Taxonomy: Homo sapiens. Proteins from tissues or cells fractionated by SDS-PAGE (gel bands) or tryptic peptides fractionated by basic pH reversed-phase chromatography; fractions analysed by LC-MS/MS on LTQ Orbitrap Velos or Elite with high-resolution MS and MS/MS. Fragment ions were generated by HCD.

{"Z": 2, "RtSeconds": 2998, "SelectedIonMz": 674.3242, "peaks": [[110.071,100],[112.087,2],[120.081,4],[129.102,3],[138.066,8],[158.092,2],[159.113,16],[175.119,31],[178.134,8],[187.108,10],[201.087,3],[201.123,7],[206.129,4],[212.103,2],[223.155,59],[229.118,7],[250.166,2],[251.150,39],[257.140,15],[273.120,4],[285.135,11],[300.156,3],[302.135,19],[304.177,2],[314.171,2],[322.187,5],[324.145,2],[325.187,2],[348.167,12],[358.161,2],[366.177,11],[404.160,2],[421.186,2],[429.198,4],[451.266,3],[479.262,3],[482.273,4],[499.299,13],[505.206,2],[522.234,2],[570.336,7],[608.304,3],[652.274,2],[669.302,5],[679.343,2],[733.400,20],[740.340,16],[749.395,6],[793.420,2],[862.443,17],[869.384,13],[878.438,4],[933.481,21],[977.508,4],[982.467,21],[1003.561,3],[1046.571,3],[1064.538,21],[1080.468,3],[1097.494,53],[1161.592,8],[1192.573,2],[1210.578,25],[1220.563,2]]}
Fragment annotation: 175.119 (y1+ +R), 421.186 (y3+ +MD), 522.234 (y4+ +T), 669.302 (y5+ +F), 740.340 (y6+ +A), 869.384 (y7+ +E), 982.467 (y8+ +I), 1097.494 (y9+ +D), 1210.578 (y10+ +L), 251.150 (b2+ +HL), 366.177 (b3+ +D), 479.262 (b4+ +I), 608.304 (b5+ +E), 679.343 (b6+ +A), 158.092 (y1-NH3+), 273.120 (y2-NH3+), 404.160 (y3-NH3+), 505.206 (y4-NH3+), 652.274 (y5-NH3+), 1080.468 (y9-NH3+), 1192.573 (y10-H2O+), 348.167 (b3-H2O+), 223.155 (a2+), 451.266 (a4+), 201.087 (int(EA)), 201.123 (int(LD-CO)), 229.118 (int(LD)), 314.171 (int(IEA)), 358.161 (int(DIE)), 429.198 (int(DIEA)), 110.071 (imm H), 112.087 (imm R-NH3), 120.081 (imm F)
Top hit: HLDIEAFTMDR
Reliability: firm
Could also be: none found
Modifications: none
Theoretical neutral mass: 1346.6289 Da
Protein match: Argininosuccinate synthase (ASS1, P00966)
Position in protein: 294-304
Organism: Homo sapiens
Residues whose order the peaks leave open: M9-D10